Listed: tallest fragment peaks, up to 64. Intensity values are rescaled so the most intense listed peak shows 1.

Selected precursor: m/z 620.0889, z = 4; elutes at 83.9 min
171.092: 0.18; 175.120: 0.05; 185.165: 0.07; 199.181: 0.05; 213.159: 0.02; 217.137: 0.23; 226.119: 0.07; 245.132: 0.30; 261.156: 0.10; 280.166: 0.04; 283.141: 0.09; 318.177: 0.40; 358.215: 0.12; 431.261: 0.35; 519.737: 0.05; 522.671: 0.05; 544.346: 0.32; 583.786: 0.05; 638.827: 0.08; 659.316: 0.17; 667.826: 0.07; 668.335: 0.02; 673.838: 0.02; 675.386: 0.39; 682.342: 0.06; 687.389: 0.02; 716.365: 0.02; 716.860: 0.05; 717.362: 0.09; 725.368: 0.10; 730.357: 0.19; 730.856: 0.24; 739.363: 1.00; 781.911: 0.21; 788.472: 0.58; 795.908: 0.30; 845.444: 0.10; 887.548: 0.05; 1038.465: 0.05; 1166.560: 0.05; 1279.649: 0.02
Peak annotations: 261.156 = y_2, 318.177 = y_3, 431.261 = y_4, 544.346 = y_5, 675.386 = y_6, 788.472 = y_7, 682.342 = b_11++, 739.363 = b_12++, 795.908 = b_13++, 845.444 = b_14++, 730.357 = b_12-H2O++, 730.856 = b_12-NH3++, 185.165 = IV-CO internal, 213.159 = IV internal, 217.137 = IM-CO internal, 245.132 = IM internal, 358.215 = IML internal
Assignment: WLEELRGHADK[Formyl]NIVIMLIGNK 0.20; or [Formyl]-WLEELRGHADKNIVIMLIGNK 0.15
Localization is not certain.

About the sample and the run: organism=Arabidopsis thaliana. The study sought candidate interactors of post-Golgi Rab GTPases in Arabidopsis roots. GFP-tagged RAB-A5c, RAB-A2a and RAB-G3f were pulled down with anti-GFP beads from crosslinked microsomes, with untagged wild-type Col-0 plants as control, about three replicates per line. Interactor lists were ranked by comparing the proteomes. The sample: strain: Col-0; material: roots; treatment: naphthyl acetic acid; dose: 5 µM; time: 3 days after treatment (17 days growth); medium: 0.3x Murashige and Skoog, 1% sucrose, liquid; extract: anti-GFP co-immunoprecipitation of crosslinked microsomes. Enzyme used for proteolysis: trypsin. Mass spectrometer: Q Exactive.